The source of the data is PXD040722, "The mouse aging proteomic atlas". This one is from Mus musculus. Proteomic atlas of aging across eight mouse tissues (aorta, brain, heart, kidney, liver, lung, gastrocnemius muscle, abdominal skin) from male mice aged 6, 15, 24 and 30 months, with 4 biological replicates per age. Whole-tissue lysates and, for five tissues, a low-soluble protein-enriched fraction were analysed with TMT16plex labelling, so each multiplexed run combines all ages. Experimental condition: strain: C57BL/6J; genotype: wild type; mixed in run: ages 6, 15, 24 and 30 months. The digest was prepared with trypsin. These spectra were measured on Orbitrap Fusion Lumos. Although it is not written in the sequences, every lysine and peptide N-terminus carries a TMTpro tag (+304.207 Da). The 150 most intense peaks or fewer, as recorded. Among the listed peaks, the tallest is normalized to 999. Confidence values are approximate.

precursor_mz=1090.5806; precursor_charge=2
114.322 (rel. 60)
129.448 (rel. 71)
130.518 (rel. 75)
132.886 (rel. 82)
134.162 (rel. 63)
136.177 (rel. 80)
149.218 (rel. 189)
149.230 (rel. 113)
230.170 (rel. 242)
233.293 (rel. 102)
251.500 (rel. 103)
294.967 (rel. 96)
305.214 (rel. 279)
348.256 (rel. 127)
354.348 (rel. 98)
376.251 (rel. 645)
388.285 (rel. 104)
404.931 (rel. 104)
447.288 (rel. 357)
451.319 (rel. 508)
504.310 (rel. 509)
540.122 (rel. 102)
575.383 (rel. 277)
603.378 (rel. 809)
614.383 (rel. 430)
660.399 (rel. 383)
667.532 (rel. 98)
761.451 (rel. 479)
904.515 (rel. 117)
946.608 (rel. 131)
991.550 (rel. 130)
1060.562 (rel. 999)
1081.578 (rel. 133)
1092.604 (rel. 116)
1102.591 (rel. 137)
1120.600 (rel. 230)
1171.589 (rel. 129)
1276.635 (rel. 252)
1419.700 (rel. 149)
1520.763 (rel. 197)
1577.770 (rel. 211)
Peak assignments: y6 1060.56, b4 603.38, b1 376.25, b3 504.31, y1 451.32, y3 761.45, y2 614.38, b5 660.40, b2 447.29, cleaved tag 305.21, a4 575.38, y8 1276.64, b9 1120.60, y11 1577.77, y10 1520.76, b12 1419.70, b9-H2O 1102.59, p-H2O 2+ 1081.58, b8 991.55, y7-H2O 1171.59, a1 348.26, b7 904.52, a9 1092.60
Sequences that fit:
1. AAGVGPFSEPSDFYK: 99%
Mods: only the fixed ones | Chemical formula: C89[13C]14H152N18[15N]4O29 | Precursor mass error: +0.9 ppm | Explained intensity: 80% | Backbone bonds with an ion: 11 of 14 | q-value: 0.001 | Source protein: Titin (Ttn, A2ASS6) | Protein positions: 28934-28948 | Organism: Mus musculus | Precursor neutral mass: 2179.147 Da | Termini: one end was not made by the enzyme | Order taken from the database: P6-F7, P10-D12